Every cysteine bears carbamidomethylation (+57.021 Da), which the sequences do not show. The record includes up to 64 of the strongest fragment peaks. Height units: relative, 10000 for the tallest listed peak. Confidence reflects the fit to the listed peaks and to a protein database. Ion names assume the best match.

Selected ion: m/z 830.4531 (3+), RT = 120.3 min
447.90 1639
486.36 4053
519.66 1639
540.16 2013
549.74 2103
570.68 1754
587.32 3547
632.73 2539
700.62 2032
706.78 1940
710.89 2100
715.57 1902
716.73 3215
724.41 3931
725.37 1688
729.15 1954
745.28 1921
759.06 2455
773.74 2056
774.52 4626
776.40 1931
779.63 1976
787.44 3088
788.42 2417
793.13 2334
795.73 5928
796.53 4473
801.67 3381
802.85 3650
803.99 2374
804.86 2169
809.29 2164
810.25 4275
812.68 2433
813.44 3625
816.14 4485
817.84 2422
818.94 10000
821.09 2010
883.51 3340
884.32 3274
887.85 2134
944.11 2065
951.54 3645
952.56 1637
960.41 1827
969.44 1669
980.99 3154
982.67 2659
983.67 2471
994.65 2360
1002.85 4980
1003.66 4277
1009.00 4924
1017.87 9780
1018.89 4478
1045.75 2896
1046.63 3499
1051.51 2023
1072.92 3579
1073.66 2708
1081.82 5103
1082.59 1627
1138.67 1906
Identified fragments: y4 = 486.36, y5 +T = 587.32, y6 +H = 724.41, y16++ = 960.41, y17++ +D = 1017.87, y18++ +K = 1081.82, y20+++ +TL = 793.13, b15++ = 883.51, b17++ +HT = 1002.85, b18++ +P = 1051.51, y6 13C = 725.37
Call: (ac)-ATLKDQLIQNLLKEDHTPQNK
How sure: good, 90%
Also possible: -
PTMs: acetylation on the N-terminus
Theoretical neutral mass: 2488.3286 Da
Error: +3.6 ppm
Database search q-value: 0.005

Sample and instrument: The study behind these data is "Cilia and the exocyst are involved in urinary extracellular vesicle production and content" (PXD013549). Sample origin: Canis lupus familiaris. Experimental condition: strain: MDCK; material: extracellular vesicles from conditioned medium; medium: MEM with 5% exosome-depleted FBS; extract: ultracentrifugation pellet, tryptic digest. Digestion protease: trypsin. The instrument used was LTQ Orbitrap Elite. MS2 resolution: low (0.5 m/z tolerance).